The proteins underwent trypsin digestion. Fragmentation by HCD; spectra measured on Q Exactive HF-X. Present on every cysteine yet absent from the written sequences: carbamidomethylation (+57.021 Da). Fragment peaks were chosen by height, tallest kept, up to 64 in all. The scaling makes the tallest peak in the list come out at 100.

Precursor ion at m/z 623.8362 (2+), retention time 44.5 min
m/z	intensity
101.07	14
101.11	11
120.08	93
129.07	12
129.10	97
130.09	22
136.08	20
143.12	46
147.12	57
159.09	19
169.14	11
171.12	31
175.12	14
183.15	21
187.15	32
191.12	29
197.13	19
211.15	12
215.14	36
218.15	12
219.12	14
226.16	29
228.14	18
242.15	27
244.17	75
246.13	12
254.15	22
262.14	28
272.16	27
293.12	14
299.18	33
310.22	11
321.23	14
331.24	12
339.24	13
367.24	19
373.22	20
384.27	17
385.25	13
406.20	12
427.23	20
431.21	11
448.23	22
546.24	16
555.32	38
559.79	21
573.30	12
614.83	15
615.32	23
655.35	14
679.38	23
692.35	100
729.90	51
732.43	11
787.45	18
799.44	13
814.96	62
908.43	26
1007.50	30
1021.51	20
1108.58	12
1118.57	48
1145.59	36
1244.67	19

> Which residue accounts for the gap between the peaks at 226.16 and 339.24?
The separation is 113.08, consistent with leucine or isoleucine (L/I) at residue mass 113.08.

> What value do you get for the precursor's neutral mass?
Neutral mass: 1245.658 Da; formula: (m/z − 1.00728) × 2.

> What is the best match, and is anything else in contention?
KPLTDPFWDK
Match confidence: 99%

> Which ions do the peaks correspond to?
101.11  a1
120.08  immonium F
129.10  y1-18
130.09  y1-17
147.12  y1
159.09  immonium W
226.16  b2
262.14  y2
321.23  b3-18
339.24  b3
427.23  internal PLTD
431.21  internal PFW
448.23  y3
546.24  internal DPFW
555.32  b5
559.79  y9(2+)
614.83  precursor-18(2+)
615.32  precursor-17(2+)
692.35  y5
799.44  b7
908.43  y7
1021.51  y8
1118.57  y9
Further peaks fit a co-eluting peptide: AGIGITLVDDKNVQTTPK, 3+, precursor 624.02. Ions: b2 129.07, b3 242.15, y2 244.17, b4 299.18, y7 787.45, y10 1145.59, y11 1244.67